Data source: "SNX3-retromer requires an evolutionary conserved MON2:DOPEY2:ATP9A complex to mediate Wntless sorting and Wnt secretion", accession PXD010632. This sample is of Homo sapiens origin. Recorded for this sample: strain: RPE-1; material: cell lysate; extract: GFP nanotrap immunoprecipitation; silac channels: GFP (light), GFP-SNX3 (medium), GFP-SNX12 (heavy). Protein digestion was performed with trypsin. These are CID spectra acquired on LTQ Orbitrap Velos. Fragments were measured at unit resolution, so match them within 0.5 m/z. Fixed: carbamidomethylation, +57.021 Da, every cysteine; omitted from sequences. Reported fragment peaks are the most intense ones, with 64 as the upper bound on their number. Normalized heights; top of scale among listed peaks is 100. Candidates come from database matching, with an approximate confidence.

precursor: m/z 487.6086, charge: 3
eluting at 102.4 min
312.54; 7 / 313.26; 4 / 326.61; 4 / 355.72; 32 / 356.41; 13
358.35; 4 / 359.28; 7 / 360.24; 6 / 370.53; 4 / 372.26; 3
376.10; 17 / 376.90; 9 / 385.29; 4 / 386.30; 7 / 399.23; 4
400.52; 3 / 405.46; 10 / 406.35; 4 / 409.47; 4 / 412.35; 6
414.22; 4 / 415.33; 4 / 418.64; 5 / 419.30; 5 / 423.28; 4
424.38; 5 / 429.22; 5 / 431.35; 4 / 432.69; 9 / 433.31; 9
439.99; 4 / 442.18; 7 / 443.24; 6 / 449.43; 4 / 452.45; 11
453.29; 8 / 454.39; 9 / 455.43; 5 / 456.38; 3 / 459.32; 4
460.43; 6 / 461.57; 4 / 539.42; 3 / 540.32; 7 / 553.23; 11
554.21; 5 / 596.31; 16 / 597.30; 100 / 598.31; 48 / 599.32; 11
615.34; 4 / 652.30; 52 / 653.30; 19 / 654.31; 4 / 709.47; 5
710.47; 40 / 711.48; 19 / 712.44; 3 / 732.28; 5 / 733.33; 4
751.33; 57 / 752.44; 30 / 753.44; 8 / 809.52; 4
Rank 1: K[+4.0251]MCEVVLGEFLK[+4.0251]
How sure: very strong, 99%
Other contenders: n/a
PTMs: a SILAC label on K1 and a SILAC label on K12 | Monoisotopic mass: 1459.8019 Da | Intensity explained: 64% | Bond coverage: 5 of 11 | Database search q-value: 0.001 | Order not fixed by the main ion series: K1-E4, E9-K12
Ions assigned: 355.72 is y6 2+, 376.10 is b6 2+, 405.46 is y7 2+, 432.69 is b7 2+, 452.45 is b8-H2O 2+, 540.32 is y4, 553.23 is b4, 554.21 is b4 isotope, 597.30 is y5, 598.31 is y5 isotope, 652.30 is b5, 653.30 is b5 isotope, 710.47 is y6, 711.48 is y6 isotope, 751.33 is b6, 752.44 is b6 isotope, 809.52 is y7